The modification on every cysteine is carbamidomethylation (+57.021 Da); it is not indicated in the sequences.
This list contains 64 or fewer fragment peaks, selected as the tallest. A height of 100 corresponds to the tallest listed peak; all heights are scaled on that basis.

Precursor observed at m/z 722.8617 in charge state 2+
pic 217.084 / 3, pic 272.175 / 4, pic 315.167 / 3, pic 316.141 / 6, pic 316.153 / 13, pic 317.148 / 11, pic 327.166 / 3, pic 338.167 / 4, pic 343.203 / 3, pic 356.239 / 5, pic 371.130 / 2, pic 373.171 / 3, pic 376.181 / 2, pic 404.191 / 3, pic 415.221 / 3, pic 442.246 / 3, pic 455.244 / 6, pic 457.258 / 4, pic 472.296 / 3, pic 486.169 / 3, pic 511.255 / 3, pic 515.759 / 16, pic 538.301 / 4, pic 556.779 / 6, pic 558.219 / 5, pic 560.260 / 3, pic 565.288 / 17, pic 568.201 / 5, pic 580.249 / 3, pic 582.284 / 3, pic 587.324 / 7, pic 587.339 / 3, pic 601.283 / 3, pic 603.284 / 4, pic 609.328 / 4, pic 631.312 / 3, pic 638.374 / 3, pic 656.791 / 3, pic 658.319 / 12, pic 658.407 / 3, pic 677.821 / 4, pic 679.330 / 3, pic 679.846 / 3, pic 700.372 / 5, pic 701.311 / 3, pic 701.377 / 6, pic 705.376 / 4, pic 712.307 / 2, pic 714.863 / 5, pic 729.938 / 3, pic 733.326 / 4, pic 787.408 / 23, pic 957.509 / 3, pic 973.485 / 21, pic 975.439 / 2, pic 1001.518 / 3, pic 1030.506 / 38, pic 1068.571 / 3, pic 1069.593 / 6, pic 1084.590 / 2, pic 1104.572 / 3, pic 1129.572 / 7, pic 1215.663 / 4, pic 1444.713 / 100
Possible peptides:
1) SEVVGWSNDAKPR (99%)
Modifications: none
Precursor error: -1.2 ppm
Cleavages seen: 7 of 12
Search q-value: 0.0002
Precursor neutral mass: 1443.709 Da
Cleavage: one end was not made by the enzyme
Order not fixed by the main ion series: S1-E2, N8-K11, P12-R13
Peak annotations: 217.084 = b2, 272.175 = y2, 315.167 = internal DAK, 316.153 = b3, 415.221 = b4, 442.246 = internal VVGW, 515.759 = y9^2, 556.779 = y10-NH3^2, 565.288 = y10^2, 658.319 = b6, 700.372 = y6, 787.408 = y7, 973.485 = y8, 1030.506 = y9, 1129.572 = y10, 1444.713 = precursor

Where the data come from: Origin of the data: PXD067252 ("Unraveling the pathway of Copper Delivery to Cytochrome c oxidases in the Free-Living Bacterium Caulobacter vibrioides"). Species sampled: Caulobacter vibrioides NA1000. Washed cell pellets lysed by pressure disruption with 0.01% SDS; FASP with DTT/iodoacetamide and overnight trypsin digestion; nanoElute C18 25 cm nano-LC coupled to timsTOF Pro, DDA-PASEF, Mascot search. Experimental condition: strain: NA1000; material: whole cells. Proteolysis was carried out with trypsin. Instrument: timsTOF Pro.